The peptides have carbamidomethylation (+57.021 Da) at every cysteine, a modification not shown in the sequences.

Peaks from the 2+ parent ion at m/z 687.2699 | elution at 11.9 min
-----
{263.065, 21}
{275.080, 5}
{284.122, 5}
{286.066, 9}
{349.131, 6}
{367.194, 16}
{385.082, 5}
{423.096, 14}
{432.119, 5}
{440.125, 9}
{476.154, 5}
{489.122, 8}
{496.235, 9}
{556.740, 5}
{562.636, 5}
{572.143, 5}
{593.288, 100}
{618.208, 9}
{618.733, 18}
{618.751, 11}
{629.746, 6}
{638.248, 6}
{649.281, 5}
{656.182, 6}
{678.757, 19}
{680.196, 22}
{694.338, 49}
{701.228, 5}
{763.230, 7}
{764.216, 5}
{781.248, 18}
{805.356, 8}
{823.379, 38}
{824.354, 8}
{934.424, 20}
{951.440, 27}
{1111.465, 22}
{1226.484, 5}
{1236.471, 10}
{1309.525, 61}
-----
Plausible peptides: {"M(+15.99)DCQETPEGYK": "99%"}
Monoisotopic mass: 1372.5275 Da
Precursor error: -1.7 ppm
Share of listed intensity explained: 66%
Backbone bonds with an ion: 8 of 10
Neutral mass: 1372.525 Da
Assigned peaks:
367.194: y3
496.235: y4
593.288: y5
694.338: y6
823.379: y7
951.440: y8
1111.465: y9
1226.484: y10
263.065: b2
423.096: b3
680.196: b5
781.248: b6
805.356: y7-H2O
934.424: y8-NH3
763.230: b6-H2O
764.216: b6-NH3
678.757: parent-NH3++
284.122: internal PEG

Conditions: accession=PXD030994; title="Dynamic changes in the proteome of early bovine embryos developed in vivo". Sample organism: Bos taurus. Sample details: strain: Holstein (donor dams); material: pooled embryos; setting: developed in vivo; time: blastocyst. Digest: trypsin. For these measurements the instrument was timsTOF Pro.